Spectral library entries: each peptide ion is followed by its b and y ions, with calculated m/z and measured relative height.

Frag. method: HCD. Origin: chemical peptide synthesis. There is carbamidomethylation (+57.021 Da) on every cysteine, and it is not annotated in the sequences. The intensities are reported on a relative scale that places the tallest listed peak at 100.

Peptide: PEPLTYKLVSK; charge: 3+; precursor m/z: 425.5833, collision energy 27
147.113 <10> (y1+),
227.103 <45> (b2+),
234.145 <16> (y2+),
287.700 <4> (y5++),
324.155 <3> (b3+),
333.213 <9> (y3+),
369.231 <5> (y6++),
419.755 <5> (y7++),
437.239 <7> (b4+),
446.297 <21> (y4+),
471.768 <2> (b8++),
476.297 <6> (y8++),
521.303 <2> (b9++),
524.824 <100> (y9++),
538.287 <6> (b5+),
574.392 <13> (y5+),
589.345 <5> (y10++),
701.350 <4> (b6+),
737.456 <11> (y6+),
838.503 <27> (y7+),
951.587 <8> (y8+)

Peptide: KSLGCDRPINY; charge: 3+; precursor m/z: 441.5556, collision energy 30
182.081 <60> (y1+),
216.134 <6> (b2+),
273.639 <2> (b5++),
296.124 <7> (y2+),
329.218 <8> (b3+),
386.240 <9> (b4+),
409.208 <56> (y3+),
457.729 <31> (b8++),
506.261 <4> (y4+),
514.271 <80> (b9++),
546.270 <3> (b5+),
554.266 <1> (y9++),
571.293 <100> (b10++),
661.297 <4> (b6+),
817.398 <2> (b7+)

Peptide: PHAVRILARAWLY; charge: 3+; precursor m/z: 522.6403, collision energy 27
182.081 <21> (y1+),
235.119 <35> (b2+),
281.166 <3> (b5++),
295.165 <5> (y2+),
306.156 <2> (b3+),
337.708 <1> (b6++),
394.250 <3> (b7++),
507.820 <1> (b9++),
581.348 <1> (y9++),
630.882 <11> (y10++),
636.378 <7> (b11++),
666.401 <100> (y11++),
692.920 <16> (b12++),
734.930 <59> (y12++),
779.420 <2> (y6+)

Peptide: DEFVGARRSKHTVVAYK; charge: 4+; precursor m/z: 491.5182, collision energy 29
147.113 <17> (y1+),
245.077 <22> (b2+),
310.176 <9> (y2+),
381.213 <6> (y3+),
392.145 <3> (b3+),
409.232 <3> (y7++),
428.558 <1> (b11+++),
462.241 <6> (b12+++),
480.282 <29> (y4+),
495.264 <6> (b13+++),
524.642 <17> (y14+++),
528.286 <4> (b14+++),
551.966 <4> (b15+++),
573.665 <100> (y15+++),
579.350 <6> (y5+),
616.680 <13> (y16+++),
642.334 <9> (b11++),
680.398 <5> (y6+),
742.392 <3> (b13++),
827.445 <6> (b15++)

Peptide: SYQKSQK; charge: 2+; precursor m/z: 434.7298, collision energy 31
147.113 <41> (y1+),
251.103 <49> (b2+),
362.203 <39> (y3+),
391.214 <39> (y6++),
490.298 <27> (y4+),
618.357 <100> (y5+)

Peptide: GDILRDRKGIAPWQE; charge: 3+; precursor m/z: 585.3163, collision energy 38
148.060 <42> (y1+),
173.056 <3> (b2+),
276.119 <10> (y2+),
286.140 <7> (b3+),
413.730 <3> (b7++),
477.778 <4> (b8++),
506.288 <10> (b9++),
555.325 <5> (b5+),
562.830 <21> (b10++),
598.349 <100> (b11++),
646.875 <32> (b12++),
670.352 <15> (b6+),
739.915 <62> (b13++),
803.944 <15> (b14++),
826.453 <3> (b7+)

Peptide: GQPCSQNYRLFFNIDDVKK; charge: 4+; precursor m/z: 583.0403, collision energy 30
147.113 <8> (y1+),
186.087 <36> (b2+),
275.208 <7> (y2+),
359.211 <2> (y6++),
374.276 <9> (y3+),
489.303 <7> (y4+),
604.330 <17> (y5+),
683.007 <3> (y16+++),
715.358 <100> (y17+++),
717.414 <5> (y6+),
831.457 <4> (y7+),
836.446 <2> (y13++),
900.476 <4> (y14++),
943.992 <24> (y15++),
978.525 <3> (y8+),
1024.007 <16> (y16++)

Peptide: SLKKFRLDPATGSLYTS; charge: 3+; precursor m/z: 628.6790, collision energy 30
106.050 <17> (y1+),
201.123 <6> (b2+),
207.098 <67> (y2+),
329.218 <2> (b3+),
370.161 <3> (y3+),
457.313 <1> (b4+),
494.801 <31> (b8++),
578.846 <6> (b10++),
629.369 <89> (b11++),
657.880 <17> (b12++),
701.396 <62> (b13++),
757.938 <100> (b14++),
839.470 <64> (b15++),
873.567 <1> (b7+),
889.994 <7> (b16++),
988.594 <10> (b8+),
1314.753 <1> (b12+),
1401.785 <1> (b13+),
1514.869 <2> (b14+)

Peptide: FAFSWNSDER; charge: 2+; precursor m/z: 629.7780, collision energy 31
175.119 <9> (y1+),
219.113 <57> (b2+),
304.162 <37> (y2+),
366.181 <7> (b3+),
403.675 <5> (y6++),
419.188 <4> (y3+),
447.191 <1> (y7++),
453.213 <5> (b4+),
506.221 <16> (y4+),
520.725 <4> (y8++),
620.263 <46> (y5+),
806.343 <59> (y6+),
893.375 <100> (y7+),
1040.443 <69> (y8+),
1111.480 <16> (y9+)

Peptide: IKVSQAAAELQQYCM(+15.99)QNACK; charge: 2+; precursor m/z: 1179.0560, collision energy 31
147.113 <17> (y1+),
242.186 <96> (b2+),
307.143 <95> (y2+),
341.255 <78> (b3+),
378.181 <89> (y3+),
492.223 <99> (y4+),
556.345 <32> (b5+),
620.282 <39> (y5+),
627.382 <66> (b6+),
698.420 <91> (b7+),
767.317 <40> (y6+),
769.457 <57> (b8+),
898.499 <100> (b9+),
927.348 <59> (y7+),
1011.583 <68> (b10+),
1090.411 <72> (y8+),
1139.642 <33> (b11+),
1218.470 <47> (y9+),
1267.700 <30> (b12+),
1346.529 <53> (y10+),
1459.613 <41> (y11+),
1588.655 <33> (y12+),
1659.692 <24> (y13+),
1730.729 <43> (y14+),
1801.767 <36> (y15+),
1865.888 <20> (b16+)

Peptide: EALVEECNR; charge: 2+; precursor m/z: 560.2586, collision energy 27
175.119 <3> (y1+),
201.087 <27> (b2+),
289.162 <2> (y2+),
314.171 <22> (b3+),
403.677 <7> (y6++),
413.239 <4> (b4+),
449.193 <11> (y3+),
460.219 <7> (y7++),
542.282 <1> (b5+),
578.235 <31> (y4+),
707.278 <100> (y5+),
806.346 <48> (y6+),
919.430 <14> (y7+)